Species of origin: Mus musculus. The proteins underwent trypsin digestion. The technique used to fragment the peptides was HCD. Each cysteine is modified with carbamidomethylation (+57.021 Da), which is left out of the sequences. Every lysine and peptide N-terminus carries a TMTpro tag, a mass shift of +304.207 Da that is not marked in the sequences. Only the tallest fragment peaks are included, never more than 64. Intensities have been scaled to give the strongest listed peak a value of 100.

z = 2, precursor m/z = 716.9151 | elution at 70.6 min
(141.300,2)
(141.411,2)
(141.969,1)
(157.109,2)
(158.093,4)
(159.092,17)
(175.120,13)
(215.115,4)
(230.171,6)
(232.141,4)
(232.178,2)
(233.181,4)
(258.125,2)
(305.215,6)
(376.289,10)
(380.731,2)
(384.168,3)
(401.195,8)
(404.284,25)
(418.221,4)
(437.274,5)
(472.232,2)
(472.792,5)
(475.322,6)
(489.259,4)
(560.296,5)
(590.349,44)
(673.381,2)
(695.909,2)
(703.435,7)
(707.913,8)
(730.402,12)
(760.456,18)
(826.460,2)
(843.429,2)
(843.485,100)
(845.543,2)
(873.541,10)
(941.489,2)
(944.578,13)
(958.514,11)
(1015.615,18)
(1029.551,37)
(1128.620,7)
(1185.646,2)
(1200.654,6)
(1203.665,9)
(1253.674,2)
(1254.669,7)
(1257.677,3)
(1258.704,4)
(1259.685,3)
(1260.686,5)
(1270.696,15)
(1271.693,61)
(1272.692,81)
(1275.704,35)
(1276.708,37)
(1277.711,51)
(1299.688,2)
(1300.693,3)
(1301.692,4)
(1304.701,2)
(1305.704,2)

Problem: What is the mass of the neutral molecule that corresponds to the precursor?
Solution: 1431.816 Da, the result of (m/z minus 1.00728) times 2.

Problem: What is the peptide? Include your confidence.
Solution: VADIGLAAWGR - 0.99

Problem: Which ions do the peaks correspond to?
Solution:
* 157.109 = y1-H2O
* 158.093 = y1-NH3
* 159.092 = imm W
* 175.120 = y1
* 215.115 = y2-NH3
* 232.141 = y2
* 258.125 = int AW
* 305.215 = cleaved tag
* 376.289 = a1
* 401.195 = y3-NH3
* 404.284 = b1
* 418.221 = y3
* 472.232 = y4-NH3
* 475.322 = b2
* 489.259 = y4
* 560.296 = y5
* 590.349 = b3
* 673.381 = y6
* 703.435 = b4
* 707.913 = precursor-H2O++
* 730.402 = y7
* 760.456 = b5
* 826.460 = y8-NH3
* 843.485 = y8
* 845.543 = a6
* 873.541 = b6
* 941.489 = y9-NH3
* 944.578 = b7
* 958.514 = y9
* 1015.615 = b8
* 1029.551 = y10